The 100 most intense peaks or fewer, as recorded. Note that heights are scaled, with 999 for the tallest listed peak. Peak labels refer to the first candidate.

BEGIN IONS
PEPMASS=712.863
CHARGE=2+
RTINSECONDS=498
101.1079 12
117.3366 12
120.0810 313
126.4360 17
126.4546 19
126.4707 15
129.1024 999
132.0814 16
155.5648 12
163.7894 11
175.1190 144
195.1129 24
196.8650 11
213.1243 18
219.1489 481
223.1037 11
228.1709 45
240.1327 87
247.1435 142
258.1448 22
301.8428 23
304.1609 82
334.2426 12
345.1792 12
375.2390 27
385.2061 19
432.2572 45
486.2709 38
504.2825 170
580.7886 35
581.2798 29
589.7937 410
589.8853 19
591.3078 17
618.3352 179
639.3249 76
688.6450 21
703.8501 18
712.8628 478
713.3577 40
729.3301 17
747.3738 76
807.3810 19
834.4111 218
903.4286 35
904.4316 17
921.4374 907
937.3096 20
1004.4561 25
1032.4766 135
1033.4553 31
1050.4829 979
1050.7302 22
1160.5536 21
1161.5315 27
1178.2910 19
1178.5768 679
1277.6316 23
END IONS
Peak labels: 1050.4829 is y8, 921.4374 is y7, 1178.5768 is y9, 219.1489 is a2, 712.8628 is prec²⁺, 589.7937 is y9²⁺, 120.0810 is imm(F), 834.4111 is y6, 618.3352 is y4, 504.2825 is b4, 175.1190 is y1, 247.1435 is b2, 1032.4766 is y8-H2O, 240.1327 is int. KE-H2O, 304.1609 is y2, 639.3249 is y10²⁺, 747.3738 is y5, 432.2572 is y3, 228.1709 is int. VK, 486.2709 is b4-H2O, 903.4286 is y7-H2O, 580.7886 is y9-H2O²⁺, 1033.4553 is y8-NH3, 581.2798 is y9-NH3²⁺, 375.2390 is b3, 1277.6316 is y10, 258.1448 is int. KE, 1160.5536 is y9-H2O, 807.3810 is b7, 703.8501 is prec-H2O²⁺, 591.3078 is b5, 904.4316 is y7-H2O+i, 101.1079 is imm(K), 345.1792 is int. KES
Top candidate: FVKESSEWKER, probability 0.99
Formula: C64H97N17O20 | Calculated monoisotopic mass: 1423.7096 Da | Explained intensity: 81% | Cleavages seen: 10 of 10 | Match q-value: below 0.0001 | Neutral mass: 1423.711 Da

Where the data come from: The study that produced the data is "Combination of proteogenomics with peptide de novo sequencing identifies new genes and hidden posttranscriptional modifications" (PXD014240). Taxonomy: Sordaria macrospora. Sample details: strain: R19027 (wild type); genotype: wild type; genome: PRJNA391581; material: mycelium; time: 7 days; medium: BMM liquid medium; method: trypsin digestion, pH 8. The digesting enzyme was trypsin.